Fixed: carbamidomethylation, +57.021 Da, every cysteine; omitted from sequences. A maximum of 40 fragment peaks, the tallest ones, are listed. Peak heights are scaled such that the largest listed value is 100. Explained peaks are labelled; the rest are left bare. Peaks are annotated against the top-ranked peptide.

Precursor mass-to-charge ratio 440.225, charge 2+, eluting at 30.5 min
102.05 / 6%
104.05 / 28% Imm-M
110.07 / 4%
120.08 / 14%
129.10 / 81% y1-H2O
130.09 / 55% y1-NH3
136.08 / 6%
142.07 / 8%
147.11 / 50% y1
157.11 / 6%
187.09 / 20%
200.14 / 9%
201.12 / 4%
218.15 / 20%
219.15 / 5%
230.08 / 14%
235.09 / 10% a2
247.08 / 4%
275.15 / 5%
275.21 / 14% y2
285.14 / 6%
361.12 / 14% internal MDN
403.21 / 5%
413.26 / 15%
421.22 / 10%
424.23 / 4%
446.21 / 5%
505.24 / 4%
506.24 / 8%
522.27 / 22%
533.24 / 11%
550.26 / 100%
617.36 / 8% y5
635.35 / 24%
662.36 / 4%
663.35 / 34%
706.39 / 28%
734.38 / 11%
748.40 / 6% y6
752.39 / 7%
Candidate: MMDNIKK
Est. probability: 95%
Runners-up: none in contention
Modified residues: none
Formula: C36H66N10O11S2
Calculated mass: 878.4354 Da
Observed mass: 878.435 Da
Likely interfering peptide: RYTELAK [z=2] - 218.15 y2, 421.22 b3, 550.26 b4, 663.35 b5, 734.38 b6

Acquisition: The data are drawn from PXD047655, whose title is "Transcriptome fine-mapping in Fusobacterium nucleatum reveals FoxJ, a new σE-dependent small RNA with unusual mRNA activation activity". The sample was sourced from Fusobacterium nucleatum subsp. nucleatum ATCC 23726. Recorded for this sample: strain: ATCC 23726; material: cells; genome: NZ_CP028109.1. Cleaved with trypsin. How were the spectra acquired? On Orbitrap Fusion, using HCD.